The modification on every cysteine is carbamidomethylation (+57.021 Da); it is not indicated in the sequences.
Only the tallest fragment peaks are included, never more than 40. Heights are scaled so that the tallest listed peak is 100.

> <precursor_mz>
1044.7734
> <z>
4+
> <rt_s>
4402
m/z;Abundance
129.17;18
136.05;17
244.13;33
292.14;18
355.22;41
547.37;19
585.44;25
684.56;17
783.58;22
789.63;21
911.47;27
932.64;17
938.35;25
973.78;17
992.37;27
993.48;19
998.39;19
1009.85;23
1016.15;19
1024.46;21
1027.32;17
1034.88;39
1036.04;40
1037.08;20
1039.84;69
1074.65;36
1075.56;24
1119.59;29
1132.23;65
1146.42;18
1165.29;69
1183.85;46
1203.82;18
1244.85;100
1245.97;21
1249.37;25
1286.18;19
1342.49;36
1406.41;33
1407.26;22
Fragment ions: 244.13 (y2 +PK), 585.44 (y5 +LVE), 684.56 (y6 +V), 783.58 (y7 +V), 911.47 (y8 +Q), 1074.65 (y9 +Y), 355.22 (b3 +[+43.0058]-VLV), 292.14 (b5++ +LD), 1183.85 (b19++), 789.63 (b19+++), 1249.37 (b20++ +M), 1342.49 (b22++ +AD), 1406.41 (b23++ +Q), 992.37 (b24+++ +Y), 1132.23 (b27+++ +QYQ), 129.17 (y1-H2O), 136.05 (immonium Y), 1075.56 (y9 M+1)
Suggested sequence: [+43.0058]-VLVLDDTNHERERLDQLFEMADQYQYQVVLVEPK
Estimated probability: 30%
Precursor neutral mass: 4175.064 Da

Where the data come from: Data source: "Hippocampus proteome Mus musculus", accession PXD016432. The sample comes from Mus musculus. The proteins underwent trypsin digestion. Acquired on Orbitrap Fusion ETD with HCD. Fragment tolerance: 0.5 m/z.